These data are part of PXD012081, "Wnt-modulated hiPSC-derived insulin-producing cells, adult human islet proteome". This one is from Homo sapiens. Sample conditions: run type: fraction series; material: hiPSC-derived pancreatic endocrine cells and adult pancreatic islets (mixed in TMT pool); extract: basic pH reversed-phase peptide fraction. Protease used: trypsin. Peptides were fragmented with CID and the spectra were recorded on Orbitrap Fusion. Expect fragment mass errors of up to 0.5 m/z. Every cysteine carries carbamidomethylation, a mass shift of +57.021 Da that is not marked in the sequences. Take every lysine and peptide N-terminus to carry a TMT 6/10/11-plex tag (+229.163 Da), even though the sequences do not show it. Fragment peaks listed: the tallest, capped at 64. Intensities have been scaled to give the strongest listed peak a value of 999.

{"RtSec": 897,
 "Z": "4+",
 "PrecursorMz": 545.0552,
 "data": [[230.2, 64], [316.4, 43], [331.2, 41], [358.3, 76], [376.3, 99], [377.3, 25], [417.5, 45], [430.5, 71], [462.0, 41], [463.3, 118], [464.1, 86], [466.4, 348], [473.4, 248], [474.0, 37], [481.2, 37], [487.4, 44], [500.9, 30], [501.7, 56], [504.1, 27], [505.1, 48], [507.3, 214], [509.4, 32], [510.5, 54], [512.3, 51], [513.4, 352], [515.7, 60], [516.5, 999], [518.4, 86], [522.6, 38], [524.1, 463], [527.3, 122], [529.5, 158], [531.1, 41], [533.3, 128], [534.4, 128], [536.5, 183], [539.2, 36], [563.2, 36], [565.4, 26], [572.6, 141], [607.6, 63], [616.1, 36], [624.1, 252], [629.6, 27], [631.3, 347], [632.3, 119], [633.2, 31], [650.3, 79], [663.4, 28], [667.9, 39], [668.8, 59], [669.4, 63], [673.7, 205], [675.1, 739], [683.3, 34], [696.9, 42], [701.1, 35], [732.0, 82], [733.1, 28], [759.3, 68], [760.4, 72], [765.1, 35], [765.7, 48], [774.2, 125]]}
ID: AREETDKEEPASK (0.99)
Modified residues: only the fixed ones; Formula: C84[13C]12H160N21[15N]3O32; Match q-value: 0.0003; Order taken from the database: A1-E4, T5-D6, K7-E8
What each peak is:
m/z 376.3: y1
m/z 463.3: y2
m/z 534.4: y3
m/z 631.3: y4
m/z 760.4: y5
m/z 624.1: y7(2+)
m/z 732.0: y9(2+)
m/z 466.4: b6(2+)
m/z 473.4: b8(3+)
m/z 774.2: b9(2+)
m/z 516.5: b9(3+)
m/z 572.6: b11(3+)
m/z 377.3: y1+i
m/z 632.3: y4+i